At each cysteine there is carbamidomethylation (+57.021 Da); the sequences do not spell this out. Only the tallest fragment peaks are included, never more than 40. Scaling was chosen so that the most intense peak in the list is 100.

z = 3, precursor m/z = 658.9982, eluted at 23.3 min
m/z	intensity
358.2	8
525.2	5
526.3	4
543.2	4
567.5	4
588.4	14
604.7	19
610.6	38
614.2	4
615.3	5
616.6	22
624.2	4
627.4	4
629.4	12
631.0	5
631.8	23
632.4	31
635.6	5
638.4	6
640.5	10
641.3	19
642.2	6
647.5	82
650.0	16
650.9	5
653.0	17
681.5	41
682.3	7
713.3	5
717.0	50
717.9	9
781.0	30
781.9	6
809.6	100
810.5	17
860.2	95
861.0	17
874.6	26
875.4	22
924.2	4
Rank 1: AGQTGQAVSGAQVSSWRER
Reliability: fairly high
Close rivals: -
Modified residues: none
Intensity explained: 55%
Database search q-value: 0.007
Order taken from the database: G10-R19
Ions assigned:
m/z 809.6: y15^2
m/z 860.2: y16^2
m/z 717.0: y13^2
m/z 681.5: y12^2
m/z 781.0: y14^2
m/z 631.8: y11^2
m/z 616.6: y17^3
m/z 653.0: prec-H2O^3
m/z 588.4: y10^2
m/z 629.4: y4-NH3 or y18-H2O^3
m/z 358.2: b4
m/z 525.2: b6-H2O
m/z 635.6: y18^3
m/z 713.3: b8
m/z 614.2: b7
m/z 543.2: b6
m/z 924.2: y17^2

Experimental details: Experimental condition: run type: standard; material: synthetic tryptic peptide pool. The peptide ions were fragmented by CID; the mass spectrometer was Orbitrap Fusion ETD. Fragment tolerance: 0.5 m/z. Material: synthetic peptides.